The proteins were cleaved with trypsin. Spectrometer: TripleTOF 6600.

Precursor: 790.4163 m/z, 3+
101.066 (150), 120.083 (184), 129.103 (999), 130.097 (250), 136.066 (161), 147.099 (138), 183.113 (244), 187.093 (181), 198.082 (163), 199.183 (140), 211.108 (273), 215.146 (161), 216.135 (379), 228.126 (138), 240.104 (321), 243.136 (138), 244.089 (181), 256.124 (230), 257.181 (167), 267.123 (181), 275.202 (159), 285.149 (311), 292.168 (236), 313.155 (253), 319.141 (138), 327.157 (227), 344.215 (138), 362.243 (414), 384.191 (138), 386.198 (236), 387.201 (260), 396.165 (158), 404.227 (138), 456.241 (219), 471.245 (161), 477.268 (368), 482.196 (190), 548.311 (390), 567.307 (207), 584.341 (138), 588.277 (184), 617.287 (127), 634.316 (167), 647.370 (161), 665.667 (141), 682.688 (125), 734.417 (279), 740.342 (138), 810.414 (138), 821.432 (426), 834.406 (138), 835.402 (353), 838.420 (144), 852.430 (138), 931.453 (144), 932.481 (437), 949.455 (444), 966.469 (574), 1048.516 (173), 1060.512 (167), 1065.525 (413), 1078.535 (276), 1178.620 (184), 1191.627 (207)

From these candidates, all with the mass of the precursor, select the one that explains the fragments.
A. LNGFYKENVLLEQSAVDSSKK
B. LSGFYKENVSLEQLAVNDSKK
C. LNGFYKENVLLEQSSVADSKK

C.

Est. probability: 99%
Fragment matches: [(129.10, "y1-H2O"), (966.47, "b8"), (949.46, "b8-NH3"), (932.48, "y9-NH3"), (821.43, "y8"), (362.24, "y3"), (1065.53, "b9"), (548.31, "y5"), (216.14, "internal-SK"), (477.27, "y4"), (835.40, "b7-NH3"), (734.42, "y7"), (1078.54, "y10"), (211.11, "b2-NH3"), (292.17, "internal-YK"), (1191.63, "y11"), (120.08, "Imm-F"), (1178.62, "b10"), (1048.52, "b9-NH3"), (1060.51, "y10-H2O"), (647.37, "y6"), (243.14, "internal-LE"), (319.14, "internal-NGF"), (834.41, "b7-H2O"), (852.43, "b7")]